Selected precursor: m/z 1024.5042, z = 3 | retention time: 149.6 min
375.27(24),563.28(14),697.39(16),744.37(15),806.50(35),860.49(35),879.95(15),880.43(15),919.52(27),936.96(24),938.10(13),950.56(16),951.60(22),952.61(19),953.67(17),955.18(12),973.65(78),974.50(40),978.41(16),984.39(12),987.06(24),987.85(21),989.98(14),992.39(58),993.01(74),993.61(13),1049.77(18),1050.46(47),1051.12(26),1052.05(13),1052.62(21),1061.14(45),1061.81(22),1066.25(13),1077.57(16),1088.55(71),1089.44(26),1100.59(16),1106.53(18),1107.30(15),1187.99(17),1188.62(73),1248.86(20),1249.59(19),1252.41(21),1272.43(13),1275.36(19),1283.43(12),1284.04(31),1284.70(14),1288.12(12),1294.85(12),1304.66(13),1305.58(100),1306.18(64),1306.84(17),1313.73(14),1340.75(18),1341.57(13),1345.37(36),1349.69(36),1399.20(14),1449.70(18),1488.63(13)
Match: AQAILAEYLDPQGTLFC(cam)NFLDQGMVTR - secure
Error: +0.5 ppm | Source protein: Rhodopsin kinase GRK1 (Grk1, Q9WVL4) | Position in protein: 107-133 | Observed mass: 3070.491 Da | Stretches of unproven order: A1-L5, A6-E7, P11-Q12, G13-L15, C17-F19, D21-Q22, V25-R27
Fragment annotation: 375.27 (y3) | 563.28 (y5) | 806.50 (y7) | 919.52 (y8) | 1340.75 (y11) | 744.37 (y12^2+) | 879.95 (y15^2+) | 992.39 (y17^2+) | 1050.46 (y18^2+) | 1106.53 (y19^2+) | 1187.99 (y20^2+) | 1288.12 (y22^2+) | 697.39 (b7) | 860.49 (b8) | 973.65 (b9) | 1088.55 (b10) | 1313.73 (b12) | 1284.04 (b23^2+) | 974.50 (b9 isotope) | 1089.44 (b10 isotope) | 1341.57 (y11 isotope)

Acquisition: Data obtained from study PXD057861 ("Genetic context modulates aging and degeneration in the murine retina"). Species sampled: Mus musculus. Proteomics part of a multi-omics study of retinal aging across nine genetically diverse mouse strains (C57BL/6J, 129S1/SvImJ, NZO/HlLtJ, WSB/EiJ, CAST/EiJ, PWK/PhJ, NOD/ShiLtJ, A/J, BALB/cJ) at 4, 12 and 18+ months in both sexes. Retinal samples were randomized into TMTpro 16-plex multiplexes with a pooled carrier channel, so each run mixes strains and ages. The sample: material: retina; mixed conditions: nine mouse strains at 4, 12 and 18 months, both sexes, plus pooled carrier channel. Protease used: trypsin. MS/MS on Orbitrap Eclipse, fragmentation by CID. MS2 resolution: low (0.5 m/z tolerance).